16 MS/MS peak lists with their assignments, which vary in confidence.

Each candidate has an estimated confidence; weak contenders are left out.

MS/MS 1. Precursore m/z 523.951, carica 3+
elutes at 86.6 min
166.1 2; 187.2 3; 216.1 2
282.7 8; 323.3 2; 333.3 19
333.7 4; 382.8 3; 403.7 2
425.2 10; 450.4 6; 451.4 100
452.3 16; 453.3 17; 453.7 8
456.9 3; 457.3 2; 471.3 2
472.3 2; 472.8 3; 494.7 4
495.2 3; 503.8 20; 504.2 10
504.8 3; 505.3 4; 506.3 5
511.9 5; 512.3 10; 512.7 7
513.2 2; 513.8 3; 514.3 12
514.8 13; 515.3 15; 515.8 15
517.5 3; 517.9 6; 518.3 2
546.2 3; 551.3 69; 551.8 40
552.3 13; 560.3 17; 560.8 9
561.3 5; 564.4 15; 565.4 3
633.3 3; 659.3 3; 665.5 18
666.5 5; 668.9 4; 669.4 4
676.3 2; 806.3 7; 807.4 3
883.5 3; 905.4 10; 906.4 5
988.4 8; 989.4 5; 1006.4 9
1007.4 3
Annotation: 451.4 = y1 | 564.4 = y2 | 282.7 = y2²⁺ | 665.5 = y3 | 333.3 = y3²⁺ | 382.8 = y4²⁺ | 216.1 = b2 | 659.3 = b6 | 806.3 = b7 | 403.7 = b7²⁺ | 905.4 = b8 | 453.3 = b8²⁺ | 1006.4 = b9 | 503.8 = b9²⁺ | 560.3 = b10²⁺ | 988.4 = b9-H2O | 494.7 = b9-H2O²⁺ | 551.3 = b10-H2O²⁺ | 452.3 = y1 13C | 565.4 = y2 13C | 666.5 = y3 13C | 807.4 = b7 13C | 906.4 = b8 13C | 1007.4 = b9 13C
Best candidate: TNAENEFVTIK[+304.2054]
Conf.: firm, 99%
PTMs: an iTRAQ 8-plex tag on K11
Cleavages seen: 6 of 10
Protein match: Keratin, type II cytoskeletal 1 (KRT1, P04264)
Species: Homo sapiens
Measured neutral mass: 1568.831 Da

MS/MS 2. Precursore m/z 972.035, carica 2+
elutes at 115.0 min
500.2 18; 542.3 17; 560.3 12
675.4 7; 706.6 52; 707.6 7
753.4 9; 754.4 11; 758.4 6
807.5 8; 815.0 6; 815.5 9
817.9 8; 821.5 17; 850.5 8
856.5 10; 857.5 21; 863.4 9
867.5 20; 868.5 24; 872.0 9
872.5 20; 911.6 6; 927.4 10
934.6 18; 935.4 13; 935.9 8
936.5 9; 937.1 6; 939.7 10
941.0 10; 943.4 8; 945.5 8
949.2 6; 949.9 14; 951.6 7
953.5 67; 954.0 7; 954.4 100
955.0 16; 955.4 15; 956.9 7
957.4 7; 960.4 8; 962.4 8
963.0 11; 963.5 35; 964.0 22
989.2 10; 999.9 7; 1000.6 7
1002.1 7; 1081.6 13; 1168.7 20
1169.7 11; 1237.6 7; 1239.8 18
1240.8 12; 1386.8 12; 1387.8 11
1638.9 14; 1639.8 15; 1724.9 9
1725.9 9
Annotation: 706.6 = y3 | 821.5 = y4 | 934.6 = y5 | 1081.6 = y6 | 1168.7 = y7 | 1239.8 = y8 | 1386.8 = y9 | 815.5 = y11²⁺ | 872.5 = y12²⁺ | 1237.6 = b11 | 1724.9 = y12-H2O | 758.4 = b7-NH3 | 963.5 = precursor-H2O²⁺ | 707.6 = y3 13C | 935.4 = y5 13C | 1169.7 = y7 13C | 1240.8 = y8 13C | 1387.8 = y9 13C
Best candidate: SLNNQFASFIDK[+304.2054]VR
Conf.: firm, 99%
PTMs: an iTRAQ 8-plex tag on K12
Cleavages seen: 9 of 13
Protein match: Keratin, type II cytoskeletal 1 (KRT1, P04264)
Species: Homo sapiens
Measured neutral mass: 1942.055 Da

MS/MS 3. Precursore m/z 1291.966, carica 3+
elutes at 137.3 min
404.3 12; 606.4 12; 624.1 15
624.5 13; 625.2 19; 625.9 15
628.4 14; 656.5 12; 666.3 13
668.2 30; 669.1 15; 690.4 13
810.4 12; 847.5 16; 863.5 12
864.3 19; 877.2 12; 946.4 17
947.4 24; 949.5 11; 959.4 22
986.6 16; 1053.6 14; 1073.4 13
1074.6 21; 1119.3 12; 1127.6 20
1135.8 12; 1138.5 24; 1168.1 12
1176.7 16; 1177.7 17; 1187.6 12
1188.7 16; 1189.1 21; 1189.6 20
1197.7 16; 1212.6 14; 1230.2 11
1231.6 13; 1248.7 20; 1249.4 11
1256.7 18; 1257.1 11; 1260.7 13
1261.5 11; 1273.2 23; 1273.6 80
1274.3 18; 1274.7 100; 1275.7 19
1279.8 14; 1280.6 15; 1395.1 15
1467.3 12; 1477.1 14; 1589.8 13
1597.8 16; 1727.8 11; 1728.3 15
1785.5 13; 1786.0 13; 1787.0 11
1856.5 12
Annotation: 1597.8 = y13 | 864.3 = y14²⁺ | 1053.6 = y17²⁺ | 1168.1 = y19²⁺ | 1728.3 = y28²⁺ | 1197.7 = b7 | 1074.6 = b15²⁺ | 1188.7 = b17²⁺ | 1589.8 = b25²⁺ | 1279.8 = y21-H2O²⁺ | 1280.6 = b8-H2O | 1467.3 = b23-H2O²⁺
Best candidate: [+304.2054]-DIEN[+0.9840]QYETQITQIEHEVSSSGQEVQSSAK[+304.2054]
Conf.: speculative, 25%
Competing matches: [+304.2054]-DIENQ[+0.9840]YETQITQIEHEVSSSGQEVQSSAK[+304.2054], speculative, 15%
Measured neutral mass: 3872.876 Da

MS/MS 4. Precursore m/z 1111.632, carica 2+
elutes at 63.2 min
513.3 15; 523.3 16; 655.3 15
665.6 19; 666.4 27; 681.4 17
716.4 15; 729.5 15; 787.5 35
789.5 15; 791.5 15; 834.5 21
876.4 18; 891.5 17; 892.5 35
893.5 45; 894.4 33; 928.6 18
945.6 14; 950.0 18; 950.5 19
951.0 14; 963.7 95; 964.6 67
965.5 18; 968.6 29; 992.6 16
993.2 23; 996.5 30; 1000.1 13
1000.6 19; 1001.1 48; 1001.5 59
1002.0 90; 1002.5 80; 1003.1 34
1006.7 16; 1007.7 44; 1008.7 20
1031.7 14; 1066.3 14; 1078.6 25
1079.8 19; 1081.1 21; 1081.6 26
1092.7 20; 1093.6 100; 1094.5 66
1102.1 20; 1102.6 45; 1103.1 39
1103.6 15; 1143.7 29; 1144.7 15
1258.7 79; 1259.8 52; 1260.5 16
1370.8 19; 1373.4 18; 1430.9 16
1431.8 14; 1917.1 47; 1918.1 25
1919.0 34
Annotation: 963.7 = y5 | 1078.6 = y6 | 1370.8 = y8 | 1143.7 = b4 | 1258.7 = b5 | 945.6 = y5-H2O | 996.5 = b3-H2O | 834.5 = y4 or b2-NH3 | 1102.1 = precursor-H2O²⁺ | 1103.1 = precursor-NH3²⁺ | 964.6 = y5 13C | 1079.8 = y6 13C | 1144.7 = b4 13C | 1259.8 = b5 13C
Best candidate: [+304.2054]-NK[+304.2054]YEDEINK[+304.2054]R with an M+1 precursor
Conf.: tentative, 50%
Competing matches: [+304.2054]-N[+0.9840]K[+304.2054]YEDEINK[+304.2054]R, speculative, 5%
Measured neutral mass: 2221.249 Da (M+1 peak)

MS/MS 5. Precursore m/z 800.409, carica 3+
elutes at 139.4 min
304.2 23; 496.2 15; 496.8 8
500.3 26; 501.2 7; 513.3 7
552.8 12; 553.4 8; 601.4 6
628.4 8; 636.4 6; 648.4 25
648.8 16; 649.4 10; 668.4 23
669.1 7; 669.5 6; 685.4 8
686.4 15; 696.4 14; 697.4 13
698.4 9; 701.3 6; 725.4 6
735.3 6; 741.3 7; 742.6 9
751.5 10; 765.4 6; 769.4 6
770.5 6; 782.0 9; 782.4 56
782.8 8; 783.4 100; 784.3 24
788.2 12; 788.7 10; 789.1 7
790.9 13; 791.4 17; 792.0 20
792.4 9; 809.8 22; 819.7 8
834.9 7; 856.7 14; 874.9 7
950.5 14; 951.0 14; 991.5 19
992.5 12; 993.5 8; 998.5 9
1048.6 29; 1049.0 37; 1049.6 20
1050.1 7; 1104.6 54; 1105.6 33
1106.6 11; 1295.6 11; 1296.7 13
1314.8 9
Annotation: 304.2 = y2 | 500.3 = y4 | 668.4 = y6 | 783.4 = y7 | 998.5 = y9 | 1295.6 = y12 | 648.4 = y12²⁺ | 991.5 = b5 | 496.2 = b5²⁺ | 1104.6 = b6 | 552.8 = b6²⁺ | 1314.8 = b8 | 701.3 = b9²⁺ | 951.0 = b14²⁺ | 1048.6 = b16²⁺ | 553.4 = y5-H2O | 765.4 = y7-H2O | 1296.7 = b8-H2O | 686.4 = a3 | 501.2 = y4 13C | 784.3 = y7 13C | 992.5 = b5 13C | 1105.6 = b6 13C
Best candidate: [+304.2054]-DFFNYLPLSSQDPAPVRE
Conf.: good, 90%
PTMs: an iTRAQ 8-plex tag on the N-terminus
Cleavages seen: 8 of 17
Protein match: Propionyl-CoA carboxylase beta chain, mitochondrial (PCCB, P05166)
Species: Homo sapiens
Measured neutral mass: 2398.205 Da

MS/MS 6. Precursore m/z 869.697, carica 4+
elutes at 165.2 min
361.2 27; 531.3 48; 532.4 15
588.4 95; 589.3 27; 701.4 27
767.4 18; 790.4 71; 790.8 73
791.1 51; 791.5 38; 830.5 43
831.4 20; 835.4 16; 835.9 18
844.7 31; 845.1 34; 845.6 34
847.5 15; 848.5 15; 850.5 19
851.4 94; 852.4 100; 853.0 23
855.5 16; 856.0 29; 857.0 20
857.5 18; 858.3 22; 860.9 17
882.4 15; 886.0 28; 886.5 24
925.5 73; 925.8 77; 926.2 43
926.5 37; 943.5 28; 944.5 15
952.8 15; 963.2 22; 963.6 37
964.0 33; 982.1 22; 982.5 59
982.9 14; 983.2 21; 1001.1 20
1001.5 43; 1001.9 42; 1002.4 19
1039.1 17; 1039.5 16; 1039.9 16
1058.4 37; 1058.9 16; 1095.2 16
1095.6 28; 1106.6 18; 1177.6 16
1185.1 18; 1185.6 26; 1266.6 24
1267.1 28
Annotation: 361.2 = y3 | 531.3 = y5 | 588.4 = y6 | 701.4 = y7 | 830.5 = y8 | 943.5 = y9 | 1106.6 = y10 | 1177.6 = y11 | 1185.6 = b15²⁺ | 1267.1 = b16²⁺ | 532.4 = y5 13C | 589.3 = y6 13C | 831.4 = y8 13C | 944.5 = y9 13C
Best candidate: [+304.2054]-EQPLDEEMK[+304.2054]EAFQNAYLELGGLGER with an M+1 precursor
Conf.: fair, 75%
Competing matches: [+304.2054]-EQ[+0.9840]PLDEEMK[+304.2054]EAFQNAYLELGGLGER, speculative, 5%; [+304.2054]-EQPLDEEMK[+304.2054]EAFQN[+0.9840]AYLELGGLGER, speculative, 5%
Protein match: Sodium/potassium-transporting ATPase subunit alpha-3 (ATP1A3, P13637)
Species: Homo sapiens
Measured neutral mass: 3474.759 Da (M+1 peak)

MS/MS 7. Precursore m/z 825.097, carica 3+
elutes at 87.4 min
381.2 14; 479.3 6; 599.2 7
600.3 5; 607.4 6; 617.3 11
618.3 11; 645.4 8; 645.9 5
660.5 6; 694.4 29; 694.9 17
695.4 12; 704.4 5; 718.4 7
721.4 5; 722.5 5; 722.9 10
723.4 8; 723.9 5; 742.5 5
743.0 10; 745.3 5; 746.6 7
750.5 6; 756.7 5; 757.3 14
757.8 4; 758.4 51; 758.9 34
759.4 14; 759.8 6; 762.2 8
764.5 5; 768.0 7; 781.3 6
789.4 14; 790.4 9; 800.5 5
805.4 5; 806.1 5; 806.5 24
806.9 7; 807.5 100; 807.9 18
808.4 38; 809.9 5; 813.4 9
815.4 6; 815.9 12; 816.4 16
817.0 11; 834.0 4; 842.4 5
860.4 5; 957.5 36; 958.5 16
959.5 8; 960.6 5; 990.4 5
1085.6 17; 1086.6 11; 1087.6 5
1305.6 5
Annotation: 718.4 = y7 | 789.4 = y8 | 860.4 = y9 | 957.5 = y10 | 479.3 = y10²⁺ | 1085.6 = y12 | 800.5 = y17²⁺ | 722.9 = b12²⁺ | 758.4 = b13²⁺ | 806.9 = b14²⁺ | 694.4 = b11²⁺ or y22³⁺ | 790.4 = y8 13C | 958.5 = y10 13C | 1086.6 = y12 13C
Best candidate: [+304.2054]-SGSHTVAVMNVGAPAAGMNAAVR with an M+1 precursor
Conf.: good, 85%
PTMs: an iTRAQ 8-plex tag on the N-terminus
Cleavages seen: 7 of 22
Protein match: ATP-dependent 6-phosphofructokinase, muscle type (PFKM, P08237)
Species: Homo sapiens
Measured neutral mass: 2472.269 Da (M+1 peak)

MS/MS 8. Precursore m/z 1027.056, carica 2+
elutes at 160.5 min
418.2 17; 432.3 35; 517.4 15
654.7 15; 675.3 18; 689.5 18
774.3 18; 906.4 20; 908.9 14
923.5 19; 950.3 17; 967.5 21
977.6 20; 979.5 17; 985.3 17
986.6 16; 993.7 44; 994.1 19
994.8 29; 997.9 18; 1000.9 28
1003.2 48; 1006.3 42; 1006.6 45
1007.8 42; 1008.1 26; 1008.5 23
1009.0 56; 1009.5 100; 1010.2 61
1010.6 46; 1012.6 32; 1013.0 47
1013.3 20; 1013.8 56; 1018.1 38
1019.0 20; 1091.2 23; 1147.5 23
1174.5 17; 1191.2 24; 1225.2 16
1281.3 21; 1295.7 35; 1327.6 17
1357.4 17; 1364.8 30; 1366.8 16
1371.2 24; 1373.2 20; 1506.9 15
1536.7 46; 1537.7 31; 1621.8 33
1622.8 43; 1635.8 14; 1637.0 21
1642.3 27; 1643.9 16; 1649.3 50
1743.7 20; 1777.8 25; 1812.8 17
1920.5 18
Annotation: 432.3 = y4 | 675.3 = y6 | 774.3 = y7 | 1364.8 = y12 | 1536.7 = y14 | 1635.8 = y15 | 418.2 = b1 | 517.4 = b2 | 689.5 = b4 | 1506.9 = b11 | 1621.8 = b12 | 1018.1 = precursor-H2O²⁺ | 1537.7 = y14 13C
Best candidate: [+304.2054]-IVGDLAQFMVQN[+0.9840]GLSR
Conf.: tentative, 55%
Measured neutral mass: 2052.097 Da

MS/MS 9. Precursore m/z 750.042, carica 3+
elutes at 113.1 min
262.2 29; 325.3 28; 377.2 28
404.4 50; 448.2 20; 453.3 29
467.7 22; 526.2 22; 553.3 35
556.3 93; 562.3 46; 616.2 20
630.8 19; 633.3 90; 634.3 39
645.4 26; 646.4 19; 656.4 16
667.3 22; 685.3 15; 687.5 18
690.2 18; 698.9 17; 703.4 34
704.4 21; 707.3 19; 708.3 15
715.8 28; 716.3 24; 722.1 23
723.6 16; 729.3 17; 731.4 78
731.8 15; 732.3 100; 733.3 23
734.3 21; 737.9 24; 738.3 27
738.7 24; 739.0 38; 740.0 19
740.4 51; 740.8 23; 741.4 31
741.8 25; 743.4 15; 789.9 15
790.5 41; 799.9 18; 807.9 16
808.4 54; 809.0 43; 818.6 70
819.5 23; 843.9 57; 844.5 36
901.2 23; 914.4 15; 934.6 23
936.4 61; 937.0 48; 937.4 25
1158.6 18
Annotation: 262.2 = y2 | 377.2 = y3 | 448.2 = y4 | 562.3 = y5 | 633.3 = y6 | 667.3 = y12²⁺ | 715.8 = y13²⁺ | 404.4 = b1 | 703.4 = b3 | 818.6 = b4 | 1158.6 = b7 | 687.5 = b9²⁺ | 808.4 = b11²⁺ | 843.9 = b12²⁺ | 901.2 = b13²⁺ | 936.4 = b14²⁺ | 634.3 = y6 13C | 819.5 = b4 13C
Best candidate: [+304.2054]-VWLDPNETNEIANAN[+0.9840]SR
Conf.: good, 90%
PTMs: an iTRAQ 8-plex tag on the N-terminus and deamidation on N15
Cleavages seen: 11 of 16
Protein match: Large ribosomal subunit protein eL19 (RPL19, P84098)
Species: Homo sapiens
Measured neutral mass: 2247.104 Da

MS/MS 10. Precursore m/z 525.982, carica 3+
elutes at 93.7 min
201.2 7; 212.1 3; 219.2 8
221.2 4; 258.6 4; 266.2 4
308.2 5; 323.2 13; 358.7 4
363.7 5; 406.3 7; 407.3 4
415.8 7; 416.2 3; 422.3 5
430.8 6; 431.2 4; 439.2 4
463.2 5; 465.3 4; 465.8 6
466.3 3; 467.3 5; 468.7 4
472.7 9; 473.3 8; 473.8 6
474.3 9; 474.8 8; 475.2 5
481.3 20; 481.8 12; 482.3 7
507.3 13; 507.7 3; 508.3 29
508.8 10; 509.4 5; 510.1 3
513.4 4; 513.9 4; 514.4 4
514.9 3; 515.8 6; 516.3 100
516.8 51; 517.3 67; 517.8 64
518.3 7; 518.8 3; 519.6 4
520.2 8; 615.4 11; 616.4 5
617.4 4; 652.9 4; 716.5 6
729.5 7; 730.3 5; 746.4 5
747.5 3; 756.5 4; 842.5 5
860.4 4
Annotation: 516.3 = y4 | 615.4 = y5 | 308.2 = y5²⁺ | 746.4 = y6 | 860.4 = y7 | 515.8 = y9²⁺ | 716.5 = b4 | 481.3 = b6²⁺ | 472.7 = b6-NH3²⁺ or b6-H2O²⁺ | 520.2 = precursor-H2O³⁺ | 616.4 = y5 13C
Best candidate: K[+304.2054]LAVNMVPFPR
Conf.: good, 85%
PTMs: an iTRAQ 8-plex tag on K1
Cleavages seen: 5 of 10
Measured neutral mass: 1574.924 Da

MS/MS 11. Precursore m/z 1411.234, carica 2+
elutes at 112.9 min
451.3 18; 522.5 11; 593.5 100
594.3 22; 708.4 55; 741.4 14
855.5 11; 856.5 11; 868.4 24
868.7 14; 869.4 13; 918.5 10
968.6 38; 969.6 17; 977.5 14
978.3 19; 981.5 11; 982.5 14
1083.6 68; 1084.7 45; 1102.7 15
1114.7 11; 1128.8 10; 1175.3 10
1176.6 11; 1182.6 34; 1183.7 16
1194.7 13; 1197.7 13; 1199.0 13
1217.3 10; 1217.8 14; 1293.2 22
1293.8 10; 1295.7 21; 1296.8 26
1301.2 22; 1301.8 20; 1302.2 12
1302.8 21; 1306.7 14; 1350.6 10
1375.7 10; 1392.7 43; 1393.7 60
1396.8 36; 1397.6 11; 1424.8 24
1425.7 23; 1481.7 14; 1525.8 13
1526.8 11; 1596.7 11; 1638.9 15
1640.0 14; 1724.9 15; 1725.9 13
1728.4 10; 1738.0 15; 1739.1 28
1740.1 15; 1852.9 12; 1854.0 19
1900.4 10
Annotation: 451.3 = y1 | 522.5 = y2 | 593.5 = y3 | 708.4 = y4 | 968.6 = y6 | 1396.8 = y10 | 1525.8 = y11 | 1638.9 = y12 | 1738.0 = y13 | 1852.9 = y14 | 741.4 = b4 | 856.5 = b5 | 969.6 = b6 | 1183.7 = b8 | 1296.8 = b9 | 1854.0 = b14 | 594.3 = y3 13C | 1397.6 = y10 13C | 1526.8 = y11 13C | 1640.0 = y12 13C
Best candidate: [+304.2054]-LGEHN[+0.9840]IDVLEGNEQFIN[+0.9840]AAK[+304.2054]
Conf.: fair, 80%
Competing matches: [+304.2054]-LGEHNIDVLEGNEQFIN[+0.9840]AAK[+304.2054] with an M+1 precursor, speculative, 10%
Protein match: Trypsin (P00761)
Species: Sus scrofa
Measured neutral mass: 2820.453 Da

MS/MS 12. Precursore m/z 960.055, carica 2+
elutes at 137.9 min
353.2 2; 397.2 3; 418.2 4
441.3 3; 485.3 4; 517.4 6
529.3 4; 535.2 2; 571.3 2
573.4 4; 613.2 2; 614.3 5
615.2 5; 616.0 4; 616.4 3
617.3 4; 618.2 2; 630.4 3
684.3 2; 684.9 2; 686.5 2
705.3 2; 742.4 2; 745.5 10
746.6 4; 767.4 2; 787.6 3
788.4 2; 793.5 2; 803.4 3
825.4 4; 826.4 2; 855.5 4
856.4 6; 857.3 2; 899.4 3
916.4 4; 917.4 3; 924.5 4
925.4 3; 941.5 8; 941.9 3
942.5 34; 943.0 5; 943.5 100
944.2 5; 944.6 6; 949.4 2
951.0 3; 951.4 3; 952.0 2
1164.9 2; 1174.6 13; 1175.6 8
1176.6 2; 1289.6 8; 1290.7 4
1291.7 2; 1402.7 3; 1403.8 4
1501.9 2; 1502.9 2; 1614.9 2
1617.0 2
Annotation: 793.5 = y6 | 1174.6 = y10 | 1289.6 = y11 | 1402.7 = y12 | 1501.9 = y13 | 418.2 = b1 | 517.4 = b2 | 630.4 = b3 | 745.5 = b4 | 916.4 = b6 | 746.6 = b4 13C | 1175.6 = y10 13C | 1290.7 = y11 13C | 1502.9 = y13 13C
Best candidate: [+304.2054]-LVIN[+0.9840]GNPITIFQER
Conf.: tentative, 60%
Measured neutral mass: 1918.095 Da

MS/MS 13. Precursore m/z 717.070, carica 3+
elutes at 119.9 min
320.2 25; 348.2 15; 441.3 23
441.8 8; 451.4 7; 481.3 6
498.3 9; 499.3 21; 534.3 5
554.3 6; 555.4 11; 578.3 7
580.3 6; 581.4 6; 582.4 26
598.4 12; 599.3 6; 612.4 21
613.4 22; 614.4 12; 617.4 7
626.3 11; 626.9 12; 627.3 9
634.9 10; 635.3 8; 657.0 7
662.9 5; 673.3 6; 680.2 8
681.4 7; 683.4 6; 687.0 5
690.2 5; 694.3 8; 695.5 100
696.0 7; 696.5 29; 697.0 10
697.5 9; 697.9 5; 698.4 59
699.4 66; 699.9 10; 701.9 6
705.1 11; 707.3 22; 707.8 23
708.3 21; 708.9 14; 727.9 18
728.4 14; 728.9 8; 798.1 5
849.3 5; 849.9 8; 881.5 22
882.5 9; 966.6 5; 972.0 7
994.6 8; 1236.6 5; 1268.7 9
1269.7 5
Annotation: 451.4 = y1 | 598.4 = y2 | 695.5 = y3 | 348.2 = y3²⁺ | 881.5 = y4 | 441.3 = y4²⁺ | 994.6 = y5 | 578.3 = b7²⁺ | 1268.7 = b8 | 634.9 = b8²⁺ | 727.9 = b9²⁺ | 849.9 = b11²⁺ | 581.4 = y2-NH3 | 599.3 = y2 13C | 882.5 = y4 13C | 1269.7 = b8 13C
Best candidate: FK[+304.2054]EANNFLWPFK[+304.2054]
Conf.: firm, 99%
PTMs: an iTRAQ 8-plex tag on K2 and an iTRAQ 8-plex tag on K12
Cleavages seen: 5 of 11
Protein match: Large ribosomal subunit protein uL30 (RPL7, P18124)
Species: Homo sapiens
Measured neutral mass: 2148.188 Da

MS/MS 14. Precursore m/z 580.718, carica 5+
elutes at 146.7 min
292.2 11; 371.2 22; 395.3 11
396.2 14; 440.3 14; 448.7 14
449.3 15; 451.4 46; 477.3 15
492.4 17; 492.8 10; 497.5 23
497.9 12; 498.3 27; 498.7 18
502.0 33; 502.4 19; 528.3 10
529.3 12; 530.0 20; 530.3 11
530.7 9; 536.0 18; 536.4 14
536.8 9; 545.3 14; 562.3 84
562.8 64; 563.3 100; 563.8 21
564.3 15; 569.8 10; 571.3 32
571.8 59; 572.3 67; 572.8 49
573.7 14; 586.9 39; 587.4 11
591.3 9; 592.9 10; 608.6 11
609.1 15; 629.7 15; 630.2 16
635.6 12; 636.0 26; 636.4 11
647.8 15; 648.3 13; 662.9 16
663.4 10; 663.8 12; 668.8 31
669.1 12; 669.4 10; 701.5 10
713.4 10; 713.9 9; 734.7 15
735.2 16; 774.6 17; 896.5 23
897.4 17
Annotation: 451.4 = y1 | 668.8 = y16³⁺ | 896.5 = b8 | 563.3 = b10²⁺ | 591.3 = b11²⁺ | 647.8 = b12²⁺ | 713.4 = b13²⁺ | 897.4 = b8 13C
Best candidate: VIHDNFGIVEGLMTTVHAITATQK[+304.2054]
Conf.: tentative, 50%
Measured neutral mass: 2898.554 Da

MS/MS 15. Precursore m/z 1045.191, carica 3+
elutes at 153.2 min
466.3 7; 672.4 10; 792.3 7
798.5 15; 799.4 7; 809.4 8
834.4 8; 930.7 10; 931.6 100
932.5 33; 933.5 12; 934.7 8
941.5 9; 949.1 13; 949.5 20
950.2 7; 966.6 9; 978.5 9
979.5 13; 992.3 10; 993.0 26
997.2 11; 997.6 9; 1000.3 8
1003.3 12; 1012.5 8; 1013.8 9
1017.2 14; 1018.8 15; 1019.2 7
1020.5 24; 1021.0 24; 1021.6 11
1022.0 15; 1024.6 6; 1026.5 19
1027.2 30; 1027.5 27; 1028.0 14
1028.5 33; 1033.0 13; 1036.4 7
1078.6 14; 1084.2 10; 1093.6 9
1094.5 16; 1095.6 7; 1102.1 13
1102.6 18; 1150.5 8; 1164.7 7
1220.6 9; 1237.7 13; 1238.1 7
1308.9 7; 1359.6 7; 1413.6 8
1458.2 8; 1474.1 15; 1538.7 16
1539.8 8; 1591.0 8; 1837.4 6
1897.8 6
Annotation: 834.4 = y4 | 931.6 = y5 | 466.3 = y5²⁺ | 1094.5 = y6 | 798.5 = y10²⁺ | 949.1 = y13²⁺ | 809.4 = b7 | 979.5 = b9 | 1036.4 = b10 | 1150.5 = b11 | 1237.7 = b12 | 1538.7 = b15 | 1021.0 = b19²⁺ | 1102.1 = b20²⁺ | 792.3 = b7-NH3 | 1220.6 = b12-NH3 | 932.5 = y5 13C | 1095.6 = y6 13C | 1539.8 = b15 13C
Best candidate: VGNVEYFGLGNSPGFPLQYYPYYGK[+304.2054]
Conf.: good, 90%
PTMs: an iTRAQ 8-plex tag on K25
Cleavages seen: 9 of 24
Protein match: Sodium/potassium-transporting ATPase subunit beta-1 (ATP1B1, P05026)
Species: Homo sapiens
Measured neutral mass: 3132.551 Da

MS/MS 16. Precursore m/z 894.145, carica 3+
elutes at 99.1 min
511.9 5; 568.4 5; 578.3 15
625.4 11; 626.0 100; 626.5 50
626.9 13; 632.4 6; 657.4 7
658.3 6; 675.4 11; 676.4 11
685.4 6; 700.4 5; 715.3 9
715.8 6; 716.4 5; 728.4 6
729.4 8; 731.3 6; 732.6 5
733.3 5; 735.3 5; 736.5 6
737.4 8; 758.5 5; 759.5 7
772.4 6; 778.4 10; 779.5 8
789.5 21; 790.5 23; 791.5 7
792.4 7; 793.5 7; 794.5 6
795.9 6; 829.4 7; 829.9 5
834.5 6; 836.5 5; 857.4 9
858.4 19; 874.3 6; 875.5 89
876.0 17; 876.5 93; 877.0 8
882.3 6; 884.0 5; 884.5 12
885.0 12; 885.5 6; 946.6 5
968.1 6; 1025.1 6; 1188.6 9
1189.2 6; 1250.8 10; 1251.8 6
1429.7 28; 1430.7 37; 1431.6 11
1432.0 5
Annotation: 632.4 = y6 | 1429.7 = y13 | 715.3 = y13²⁺ | 829.4 = y15²⁺ | 737.4 = b1 | 836.5 = b2 | 511.9 = b3²⁺ | 568.4 = b4²⁺ | 1250.8 = b5 | 626.0 = b5²⁺ | 968.1 = b11²⁺ | 728.4 = y7-NH3 | 857.4 = y8-NH3 | 1251.8 = b5 13C
Best candidate: [+304.2054]-K[+304.2054]VWLDPNETNEIANANSR with an M+1 precursor
Conf.: speculative, 20%
Competing matches: [+304.2054]-K[+304.2054]VWLDPNETN[+0.9840]EIANANSR, speculative, 20%; [+304.2054]-K[+304.2054]VWLDPNETNEIAN[+0.9840]ANSR, speculative, 15%; [+304.2054]-K[+304.2054]VWLDPNETNEIANAN[+0.9840]SR, speculative, 5%
Measured neutral mass: 2679.413 Da (M+1 peak)

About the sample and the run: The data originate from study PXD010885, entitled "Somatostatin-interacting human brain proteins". Sample from Homo sapiens. Affinity capture interactome study identifying human brain proteins that bind somatostatin. Biotinylated SST28, SST14 and a truncated control peptide (SST14Δ7–10) were used as baits on streptavidin beads with frontal lobe extracts from three non-dementia brains; eluates were iTRAQ 8-plex labelled and pooled for relative quantitation. Recorded for this sample: material: brain frontal lobe extract; clinical group: non-dementia postmortem; extract: streptavidin affinity capture eluate with biotinylated somatostatin peptide baits; mixed baits: SST28, SST14, SST14Δ7–10 control. Digestion was done with trypsin. Instrument: Orbitrap Fusion ETD, CID. MS2 resolution: low (0.5 m/z tolerance).